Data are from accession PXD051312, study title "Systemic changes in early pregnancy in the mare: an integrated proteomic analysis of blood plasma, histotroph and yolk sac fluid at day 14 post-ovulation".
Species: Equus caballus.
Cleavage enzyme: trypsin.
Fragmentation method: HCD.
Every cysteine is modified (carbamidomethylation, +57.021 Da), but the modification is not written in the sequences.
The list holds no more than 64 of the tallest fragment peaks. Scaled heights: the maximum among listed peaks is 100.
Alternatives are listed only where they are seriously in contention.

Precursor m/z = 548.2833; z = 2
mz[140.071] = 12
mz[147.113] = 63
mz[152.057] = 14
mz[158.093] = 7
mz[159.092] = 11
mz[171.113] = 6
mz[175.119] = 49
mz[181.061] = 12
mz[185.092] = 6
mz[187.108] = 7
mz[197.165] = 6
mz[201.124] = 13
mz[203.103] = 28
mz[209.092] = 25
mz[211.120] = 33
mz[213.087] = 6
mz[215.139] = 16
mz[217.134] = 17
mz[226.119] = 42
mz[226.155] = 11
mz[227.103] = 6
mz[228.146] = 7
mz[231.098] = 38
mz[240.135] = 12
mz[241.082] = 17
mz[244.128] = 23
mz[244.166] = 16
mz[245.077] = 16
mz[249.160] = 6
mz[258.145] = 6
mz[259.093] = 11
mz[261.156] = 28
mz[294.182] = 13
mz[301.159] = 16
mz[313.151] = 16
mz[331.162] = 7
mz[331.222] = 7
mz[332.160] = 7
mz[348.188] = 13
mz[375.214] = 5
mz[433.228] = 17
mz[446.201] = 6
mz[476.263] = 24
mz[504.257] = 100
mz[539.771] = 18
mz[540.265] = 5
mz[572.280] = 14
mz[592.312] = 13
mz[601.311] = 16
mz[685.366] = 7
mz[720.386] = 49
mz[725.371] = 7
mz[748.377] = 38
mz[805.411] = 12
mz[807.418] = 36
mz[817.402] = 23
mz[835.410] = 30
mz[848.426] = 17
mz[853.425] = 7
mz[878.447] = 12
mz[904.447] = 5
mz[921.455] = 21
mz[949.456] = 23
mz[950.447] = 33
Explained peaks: [(147.11, "y1"), (211.12, "b2-NH3"), (228.15, "b2"), (244.13, "y2-NH3"), (261.16, "y2"), (301.16, "b5++"), (331.16, "y3-NH3"), (332.16, "internal PFS"), (348.19, "y3"), (375.21, "b3"), (446.20, "internal PFSN"), (476.26, "a4"), (504.26, "b4"), (539.77, "prec-NH3++"), (592.31, "y5"), (601.31, "b5"), (720.39, "a6"), (748.38, "b6"), (807.42, "a7"), (817.40, "b7-H2O"), (835.41, "b7"), (921.46, "a8"), (949.46, "b8")]
Possible peptides:
1. ARFEPFSNK: 0.99
Modified residues: none | Calculated mass: 1094.5509 Da | Mass error: +1.1 ppm | Share of listed intensity explained: 50% | Bond coverage: 7 of 8 | Species: Equus caballus | Observed mass: 1094.552 Da | Specificity: one end was not made by the enzyme | Order not fixed by the main ion series: A1-R2